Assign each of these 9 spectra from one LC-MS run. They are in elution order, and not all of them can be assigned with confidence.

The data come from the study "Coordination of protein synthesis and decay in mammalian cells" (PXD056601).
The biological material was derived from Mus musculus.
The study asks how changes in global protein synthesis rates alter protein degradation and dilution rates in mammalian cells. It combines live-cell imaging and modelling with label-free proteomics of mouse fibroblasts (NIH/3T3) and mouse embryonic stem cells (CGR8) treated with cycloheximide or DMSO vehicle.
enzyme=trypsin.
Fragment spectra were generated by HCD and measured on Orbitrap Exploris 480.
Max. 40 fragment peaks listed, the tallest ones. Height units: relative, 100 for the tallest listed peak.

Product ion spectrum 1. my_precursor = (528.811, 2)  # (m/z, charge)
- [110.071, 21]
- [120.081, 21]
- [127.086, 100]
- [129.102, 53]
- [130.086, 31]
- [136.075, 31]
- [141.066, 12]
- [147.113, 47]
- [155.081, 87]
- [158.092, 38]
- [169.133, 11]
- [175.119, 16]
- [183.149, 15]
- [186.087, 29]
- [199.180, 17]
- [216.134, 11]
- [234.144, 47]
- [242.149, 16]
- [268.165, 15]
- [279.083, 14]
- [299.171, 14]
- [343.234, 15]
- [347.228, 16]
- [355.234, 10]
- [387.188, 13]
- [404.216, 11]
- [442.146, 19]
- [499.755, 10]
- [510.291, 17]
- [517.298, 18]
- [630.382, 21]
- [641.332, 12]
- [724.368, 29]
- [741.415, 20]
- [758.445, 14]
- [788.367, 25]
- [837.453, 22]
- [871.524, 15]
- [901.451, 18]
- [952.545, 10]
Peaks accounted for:
147.113 → y1+
404.216 → y3+
517.298 → y4+
630.382 → y5+
758.445 → y6+
871.524 → y7+
186.087 → b2+
299.171 → b3+
129.102 → y1-H2O+
130.086 → y1-NH3+
387.188 → y3-NH3+
741.415 → y6-NH3+
158.092 → a2+
355.234 → int. LQL
Peptide: NALQLLQEK (confidence 90%)
Mods: none
Formula: C46H81N13O15
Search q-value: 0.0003
Species: Mus musculus
Order not fixed by the main ion series: N1-A2, Q7-E8
Probable co-eluting peptide: GPLM[Oxidation]MYISK [z=2] - b2+ 155.081, y2+ 234.144, b3+ 268.165, y3+ 347.228, y4+ 510.291, y5+ 641.332, y6+ 788.367, y7+ 901.451

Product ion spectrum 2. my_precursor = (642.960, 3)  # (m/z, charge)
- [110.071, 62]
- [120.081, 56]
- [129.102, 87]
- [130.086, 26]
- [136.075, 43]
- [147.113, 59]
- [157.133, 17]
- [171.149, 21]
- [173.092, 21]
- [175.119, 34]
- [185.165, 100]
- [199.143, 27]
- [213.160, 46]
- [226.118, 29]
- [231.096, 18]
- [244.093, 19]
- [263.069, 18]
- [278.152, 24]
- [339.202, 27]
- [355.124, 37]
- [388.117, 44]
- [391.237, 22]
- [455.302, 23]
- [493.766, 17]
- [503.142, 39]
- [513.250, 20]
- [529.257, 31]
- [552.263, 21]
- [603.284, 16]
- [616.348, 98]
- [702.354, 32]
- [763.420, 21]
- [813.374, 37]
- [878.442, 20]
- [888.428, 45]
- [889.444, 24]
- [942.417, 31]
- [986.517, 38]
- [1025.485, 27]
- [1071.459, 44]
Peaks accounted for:
175.119 → y1+
603.284 → y5+
702.354 → y6+
888.428 → y7+
1025.485 → y8+
513.250 → y8++
355.124 → b4-H2O+
173.092 → a2+
244.093 → int. AGD
110.071 → Imm-H
Peptide: EAGDAVVEMHWVEGQNR (confidence 90%)
Mods: none
Formula: C81H123N25O28S
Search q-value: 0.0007
Species: Mus musculus
Order not fixed by the main ion series: E1-M9, E13-N16

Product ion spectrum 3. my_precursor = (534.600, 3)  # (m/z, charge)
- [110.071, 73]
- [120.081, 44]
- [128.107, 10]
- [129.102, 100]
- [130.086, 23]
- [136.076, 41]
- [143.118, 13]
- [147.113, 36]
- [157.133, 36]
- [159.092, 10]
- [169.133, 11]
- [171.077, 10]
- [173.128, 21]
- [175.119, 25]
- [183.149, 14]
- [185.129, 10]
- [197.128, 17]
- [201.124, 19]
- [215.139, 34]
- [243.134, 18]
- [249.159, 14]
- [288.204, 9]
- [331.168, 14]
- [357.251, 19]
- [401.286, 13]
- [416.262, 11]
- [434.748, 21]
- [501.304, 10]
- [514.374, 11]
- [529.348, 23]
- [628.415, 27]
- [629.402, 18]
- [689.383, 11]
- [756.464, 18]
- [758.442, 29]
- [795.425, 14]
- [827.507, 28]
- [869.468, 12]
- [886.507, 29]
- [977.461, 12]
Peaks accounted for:
147.113 → y1+
977.461 → y8+
201.124 → b2+
129.102 → y1-H2O+
130.086 → y1-NH3+
173.128 → a2+
110.071 → Imm-H
Peptide: VTSSLHDMVDQLEK (confidence 60%)

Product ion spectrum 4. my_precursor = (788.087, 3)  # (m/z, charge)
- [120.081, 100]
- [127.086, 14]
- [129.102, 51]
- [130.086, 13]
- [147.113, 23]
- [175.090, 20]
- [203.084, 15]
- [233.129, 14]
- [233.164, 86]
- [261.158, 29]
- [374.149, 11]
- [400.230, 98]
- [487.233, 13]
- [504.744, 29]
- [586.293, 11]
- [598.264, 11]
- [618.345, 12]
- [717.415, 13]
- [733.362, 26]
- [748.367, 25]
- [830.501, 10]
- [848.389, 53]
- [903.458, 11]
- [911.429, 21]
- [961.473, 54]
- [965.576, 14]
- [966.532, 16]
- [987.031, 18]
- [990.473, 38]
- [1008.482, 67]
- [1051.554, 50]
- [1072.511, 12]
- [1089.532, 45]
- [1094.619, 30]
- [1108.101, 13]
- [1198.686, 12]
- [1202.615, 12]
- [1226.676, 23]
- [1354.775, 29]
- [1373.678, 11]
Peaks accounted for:
147.113 → y1+
748.367 → y7+
911.429 → y8+
1008.482 → y9+
504.744 → y9++
987.031 → y17++
1051.554 → y18++
1108.101 → y19++
261.158 → b2+
903.458 → b7+
1226.676 → b10+
1354.775 → b11+
129.102 → y1-H2O+
130.086 → y1-NH3+
990.473 → y9-H2O+
717.415 → b12-H2O++
233.164 → a2+
1198.686 → a10+
120.081 → Imm-F
Peptide: FLEEEVRPLLKPYGNEMAVK (confidence 90%)
Mods: none
Formula: C108H172N26O31S
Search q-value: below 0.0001
Species: Mus musculus
Order not fixed by the main ion series: E4-R7, P8-L10, G14-V19
Probable co-eluting peptide: AMGNLQIDFADPQR [z=2] - b2+ 203.084, b4+ 374.149, y3+ 400.230, b5+ 487.233, y5+ 586.293, y6+ 733.362, y7+ 848.389, y8+ 961.473, y9+ 1089.532, y10+ 1202.615, y12+ 1373.678

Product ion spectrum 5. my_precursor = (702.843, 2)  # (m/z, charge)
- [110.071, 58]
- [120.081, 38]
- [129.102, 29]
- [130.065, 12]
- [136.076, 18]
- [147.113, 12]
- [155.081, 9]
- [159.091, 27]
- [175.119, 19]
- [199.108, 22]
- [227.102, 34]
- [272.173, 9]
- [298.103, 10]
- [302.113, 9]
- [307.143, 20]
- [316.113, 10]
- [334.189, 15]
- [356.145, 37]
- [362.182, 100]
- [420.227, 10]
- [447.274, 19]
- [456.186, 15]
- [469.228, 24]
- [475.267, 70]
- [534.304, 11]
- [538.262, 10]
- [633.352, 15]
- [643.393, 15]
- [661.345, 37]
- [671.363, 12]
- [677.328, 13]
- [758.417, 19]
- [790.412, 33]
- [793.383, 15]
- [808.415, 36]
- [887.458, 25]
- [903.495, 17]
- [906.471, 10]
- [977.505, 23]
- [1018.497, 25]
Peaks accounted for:
147.113 → y1+
307.143 → y2+
420.227 → y3+
677.328 → y5+
790.412 → y6+
903.495 → y7+
316.113 → b3+
129.102 → y1-H2O+
298.103 → b3-H2O+
159.091 → Imm-W
Peptide: EADWILEQLC[Carbamidomethyl]K (confidence 99%)
Mods: carbamidomethylation on C10
Formula: C62H97N15O20S
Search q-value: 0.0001
Species: Mus musculus
Order not fixed by the main ion series: E1-D3, E7-Q8

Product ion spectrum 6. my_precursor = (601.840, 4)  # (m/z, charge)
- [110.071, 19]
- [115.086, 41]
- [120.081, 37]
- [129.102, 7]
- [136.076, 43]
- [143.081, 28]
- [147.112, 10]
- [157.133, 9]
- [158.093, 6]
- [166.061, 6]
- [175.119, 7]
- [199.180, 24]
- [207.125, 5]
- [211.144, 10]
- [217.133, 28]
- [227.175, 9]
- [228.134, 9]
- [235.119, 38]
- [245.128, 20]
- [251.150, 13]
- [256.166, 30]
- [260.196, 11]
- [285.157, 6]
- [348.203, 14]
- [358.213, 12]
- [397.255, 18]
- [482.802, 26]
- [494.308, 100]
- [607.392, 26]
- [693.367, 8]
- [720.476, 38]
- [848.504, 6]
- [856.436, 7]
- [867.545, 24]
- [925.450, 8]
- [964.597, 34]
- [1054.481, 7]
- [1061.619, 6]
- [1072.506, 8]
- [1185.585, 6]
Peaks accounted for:
147.112 → y1+
260.196 → y2+
397.255 → y3+
494.308 → y4+
607.392 → y5+
720.476 → y6+
867.545 → y7+
964.597 → y8+
482.802 → y8++
143.081 → b2+
256.166 → b3+
129.102 → y1-H2O+
115.086 → a2+
199.180 → int. LL-CO
207.125 → int. PH-CO
211.144 → int. LP
217.133 → int. PF-CO
227.175 → int. LL
228.134 → int. LN
235.119 → int. PH
245.128 → int. PF
251.150 → int. LH
285.157 → int. NAV
348.203 → int. LPH
358.213 → int. PFL
110.071 → Imm-H
120.081 → Imm-F
136.076 → Imm-Y
Peptide: AALLNAVLHSAYSEPFLLPHLK (confidence 99%)
Mods: none
Formula: C114H178N28O29
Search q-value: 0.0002
Species: Mus musculus
Order not fixed by the main ion series: L4-E14

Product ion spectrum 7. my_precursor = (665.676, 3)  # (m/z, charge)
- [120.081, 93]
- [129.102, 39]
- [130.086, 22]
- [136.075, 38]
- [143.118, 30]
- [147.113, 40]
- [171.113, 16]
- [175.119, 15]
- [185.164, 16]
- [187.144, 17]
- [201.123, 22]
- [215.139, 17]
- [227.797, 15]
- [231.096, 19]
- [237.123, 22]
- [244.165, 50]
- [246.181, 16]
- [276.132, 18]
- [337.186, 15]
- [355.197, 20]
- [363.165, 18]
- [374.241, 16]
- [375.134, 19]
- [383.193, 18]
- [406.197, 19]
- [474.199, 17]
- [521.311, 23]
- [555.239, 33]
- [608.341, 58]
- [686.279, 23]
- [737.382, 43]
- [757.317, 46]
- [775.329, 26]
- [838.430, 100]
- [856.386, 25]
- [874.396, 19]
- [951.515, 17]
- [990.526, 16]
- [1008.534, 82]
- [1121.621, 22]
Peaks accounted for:
147.113 → y1+
246.181 → y2+
374.241 → y3+
521.311 → y4+
608.341 → y5+
737.382 → y6+
838.430 → y7+
951.515 → y8+
1008.534 → y9+
1121.621 → y10+
775.329 → b8+
874.396 → b9+
129.102 → y1-H2O+
130.086 → y1-NH3+
990.526 → y9-H2O+
383.193 → b4-H2O+
555.239 → b6-H2O+
686.279 → b7-H2O+
757.317 → b8-H2O+
856.386 → b9-H2O+
143.118 → int. IG-CO
171.113 → int. IG
187.144 → int. TI-CO
215.139 → int. TI
231.096 → int. TE
363.165 → int. SFQ
375.134 → int. GDMA
120.081 → Imm-F
Peptide: EGTIGDMAVLGITESFQVK (confidence 99%)
Mods: none
Formula: C87H143N21O30S
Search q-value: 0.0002
Species: Mus musculus
Order not fixed by the main ion series: E1-A8

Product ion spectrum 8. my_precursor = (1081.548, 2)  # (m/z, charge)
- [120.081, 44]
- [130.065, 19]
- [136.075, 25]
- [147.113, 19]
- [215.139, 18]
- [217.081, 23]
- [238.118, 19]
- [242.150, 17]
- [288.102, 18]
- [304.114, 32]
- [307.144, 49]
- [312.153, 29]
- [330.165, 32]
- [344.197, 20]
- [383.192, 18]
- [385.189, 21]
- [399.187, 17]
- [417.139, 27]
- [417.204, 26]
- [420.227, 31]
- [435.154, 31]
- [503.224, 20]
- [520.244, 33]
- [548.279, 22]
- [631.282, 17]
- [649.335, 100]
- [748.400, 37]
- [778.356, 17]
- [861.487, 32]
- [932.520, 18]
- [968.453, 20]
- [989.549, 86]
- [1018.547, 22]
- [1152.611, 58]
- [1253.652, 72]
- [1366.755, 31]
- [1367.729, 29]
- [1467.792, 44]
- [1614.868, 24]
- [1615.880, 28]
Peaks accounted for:
147.113 → y1+
307.144 → y2+
420.227 → y3+
548.279 → y4+
649.335 → y5+
748.400 → y6+
861.487 → y7+
932.520 → y8+
989.549 → y9+
1152.611 → y10+
1253.652 → y11+
1366.755 → y12+
1467.792 → y13+
1614.868 → y14+
435.154 → b4+
288.102 → b3-H2O+
417.139 → b4-H2O+
778.356 → b7-H2O+
215.139 → int. TL
217.081 → int. SE
242.150 → int. QL
304.114 → int. SSE
312.153 → int. SEL-H2O
330.165 → int. SEL
120.081 → Imm-F
136.075 → Imm-Y
1615.880 → y14+ 13C
Peptide: MSSELFTLTYGALVTQLC[Carbamidomethyl]K (confidence 99%)
Mods: carbamidomethylation on C18
Formula: C96H156N22O30S2
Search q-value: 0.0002
Species: Mus musculus
Order not fixed by the main ion series: M1-E4

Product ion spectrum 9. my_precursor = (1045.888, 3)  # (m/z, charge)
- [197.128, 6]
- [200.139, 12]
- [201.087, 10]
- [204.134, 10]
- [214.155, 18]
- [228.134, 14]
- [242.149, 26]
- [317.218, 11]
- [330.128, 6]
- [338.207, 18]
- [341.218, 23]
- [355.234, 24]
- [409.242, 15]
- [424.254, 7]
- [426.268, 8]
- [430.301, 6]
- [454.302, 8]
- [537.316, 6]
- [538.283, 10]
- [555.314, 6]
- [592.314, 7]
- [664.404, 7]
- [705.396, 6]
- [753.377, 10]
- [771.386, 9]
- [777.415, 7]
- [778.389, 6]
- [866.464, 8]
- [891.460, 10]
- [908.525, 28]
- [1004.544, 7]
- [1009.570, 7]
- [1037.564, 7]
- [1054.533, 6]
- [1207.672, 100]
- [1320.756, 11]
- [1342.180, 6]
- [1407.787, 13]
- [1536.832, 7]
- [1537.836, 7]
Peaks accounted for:
777.415 → y6+
228.134 → b2+
341.218 → b3+
454.302 → b4+
200.139 → a2+
Peptide: NLLILYDAIGTLADSVGHHLNQPEYIQK (confidence 60%)